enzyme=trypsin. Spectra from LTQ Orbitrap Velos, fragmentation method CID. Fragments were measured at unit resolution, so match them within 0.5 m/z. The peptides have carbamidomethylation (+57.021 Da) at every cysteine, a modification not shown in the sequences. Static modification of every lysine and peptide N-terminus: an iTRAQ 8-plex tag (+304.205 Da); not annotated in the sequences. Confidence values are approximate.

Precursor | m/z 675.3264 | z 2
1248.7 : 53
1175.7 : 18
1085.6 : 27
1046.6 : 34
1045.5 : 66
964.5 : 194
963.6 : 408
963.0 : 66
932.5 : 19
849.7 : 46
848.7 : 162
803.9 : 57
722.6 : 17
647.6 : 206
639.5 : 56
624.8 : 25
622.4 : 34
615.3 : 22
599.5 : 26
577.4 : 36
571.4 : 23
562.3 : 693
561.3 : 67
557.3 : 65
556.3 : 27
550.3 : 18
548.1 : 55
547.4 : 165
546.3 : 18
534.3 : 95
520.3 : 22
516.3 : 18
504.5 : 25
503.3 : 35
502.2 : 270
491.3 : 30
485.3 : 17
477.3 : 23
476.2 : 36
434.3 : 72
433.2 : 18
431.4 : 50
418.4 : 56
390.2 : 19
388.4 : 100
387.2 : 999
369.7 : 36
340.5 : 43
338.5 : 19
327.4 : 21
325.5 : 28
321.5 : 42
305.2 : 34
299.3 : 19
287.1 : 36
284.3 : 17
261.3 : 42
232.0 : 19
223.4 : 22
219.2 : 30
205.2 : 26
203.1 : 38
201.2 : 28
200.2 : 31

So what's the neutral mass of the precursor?
1348.638 Da. Working: subtract the proton mass 1.00728 from the m/z, then multiply by 2.

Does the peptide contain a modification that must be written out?
Negative.

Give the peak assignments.
387.2 y3, 502.2 y4, 418.4 b1, 547.4 b2, 848.7 b5, 963.6 b6, 1175.7 b8, 388.4 y3 isotope, 503.3 y4 isotope, 849.7 b5 isotope, 964.5 b6 isotope

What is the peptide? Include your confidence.
LEGEDDPDR, probability 0.90

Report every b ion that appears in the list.
b1, b2, b5, b6 and b8.

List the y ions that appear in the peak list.
y3 and y4.

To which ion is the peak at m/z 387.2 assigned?
The annotation at m/z 387.2 is y3, which stands for the last 3 residues (PDR), charge 1+.

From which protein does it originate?
Chromogranin-A (Chga, P10354, Rattus norvegicus), residues 377 to 385.